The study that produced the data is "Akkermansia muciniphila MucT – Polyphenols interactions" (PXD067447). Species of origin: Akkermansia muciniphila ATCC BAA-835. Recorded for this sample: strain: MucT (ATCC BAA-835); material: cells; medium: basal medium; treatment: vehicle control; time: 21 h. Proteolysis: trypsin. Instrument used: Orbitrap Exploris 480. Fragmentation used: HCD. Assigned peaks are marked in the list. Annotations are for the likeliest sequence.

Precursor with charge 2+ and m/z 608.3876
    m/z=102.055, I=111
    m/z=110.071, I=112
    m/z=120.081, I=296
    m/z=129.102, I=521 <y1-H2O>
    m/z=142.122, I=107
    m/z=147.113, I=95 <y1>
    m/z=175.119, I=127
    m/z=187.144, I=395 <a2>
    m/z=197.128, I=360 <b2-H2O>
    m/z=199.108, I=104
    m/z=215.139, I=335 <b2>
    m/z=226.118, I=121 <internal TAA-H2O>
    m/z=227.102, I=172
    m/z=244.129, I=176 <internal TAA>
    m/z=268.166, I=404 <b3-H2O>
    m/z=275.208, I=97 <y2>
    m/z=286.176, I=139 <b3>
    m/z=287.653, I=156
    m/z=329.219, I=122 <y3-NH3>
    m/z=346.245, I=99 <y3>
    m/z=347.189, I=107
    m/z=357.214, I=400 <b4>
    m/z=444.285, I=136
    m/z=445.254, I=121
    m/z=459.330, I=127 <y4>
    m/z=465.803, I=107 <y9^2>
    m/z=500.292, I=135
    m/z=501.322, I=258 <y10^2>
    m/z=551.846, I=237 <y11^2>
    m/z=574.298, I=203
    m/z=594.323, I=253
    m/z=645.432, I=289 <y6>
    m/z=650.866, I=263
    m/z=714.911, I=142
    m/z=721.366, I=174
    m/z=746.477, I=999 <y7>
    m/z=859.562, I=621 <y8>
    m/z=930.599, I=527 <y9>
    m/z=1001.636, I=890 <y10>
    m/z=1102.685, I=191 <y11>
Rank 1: LTAAITSVLAKK
Confidence: 0.99
Modifications: none | Chemical formula: C55H102N14O16 | Share of listed intensity explained: 73% | Bonds covered: 10 of 11 | From protein: Elongation factor Tu (tuf, B2UQY9) | Organism: Akkermansia muciniphila | Termini: one end was not made by the enzyme | Residues whose order the peaks leave open: S7-V8